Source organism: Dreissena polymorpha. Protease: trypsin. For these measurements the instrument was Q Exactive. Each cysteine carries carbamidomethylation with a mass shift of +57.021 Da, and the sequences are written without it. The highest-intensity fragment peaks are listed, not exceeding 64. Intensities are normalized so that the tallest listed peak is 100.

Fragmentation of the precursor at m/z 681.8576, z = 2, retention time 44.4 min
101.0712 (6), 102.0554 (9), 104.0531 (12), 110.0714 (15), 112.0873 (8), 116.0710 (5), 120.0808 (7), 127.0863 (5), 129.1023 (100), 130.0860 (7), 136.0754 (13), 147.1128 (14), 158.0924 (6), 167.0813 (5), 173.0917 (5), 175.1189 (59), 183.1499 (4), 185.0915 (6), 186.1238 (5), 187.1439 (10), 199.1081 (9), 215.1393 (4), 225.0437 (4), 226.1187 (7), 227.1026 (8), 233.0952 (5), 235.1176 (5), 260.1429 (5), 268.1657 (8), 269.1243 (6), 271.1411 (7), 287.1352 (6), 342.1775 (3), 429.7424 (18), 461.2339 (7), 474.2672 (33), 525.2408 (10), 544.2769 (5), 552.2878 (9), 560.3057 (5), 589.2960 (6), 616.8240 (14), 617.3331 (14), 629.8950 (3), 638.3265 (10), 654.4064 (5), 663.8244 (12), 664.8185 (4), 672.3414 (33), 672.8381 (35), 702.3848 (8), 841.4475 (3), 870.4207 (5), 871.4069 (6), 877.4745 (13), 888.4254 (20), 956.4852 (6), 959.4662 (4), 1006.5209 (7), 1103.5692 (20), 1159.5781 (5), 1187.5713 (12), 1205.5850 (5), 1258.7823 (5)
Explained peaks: 147.11 y1+ | 461.23 y4+ | 560.31 y5+ | 877.47 y8+ | 1006.52 y9+ | 1103.57 y10+ | 552.29 y10++ | 260.14 b2+ | 544.28 b10++ | 129.10 y1-H2O+ | 130.09 y1-NH3+ | 525.24 b5-H2O+ | 956.49 b9-NH3+ | 102.06 immonium E | 104.05 immonium M | 120.08 immonium F
Putative peptide: KMPEGFLVANEK
Confidence: 99%
Modified residues: none
Explained intensity: 33%
Species: Dreissena polymorpha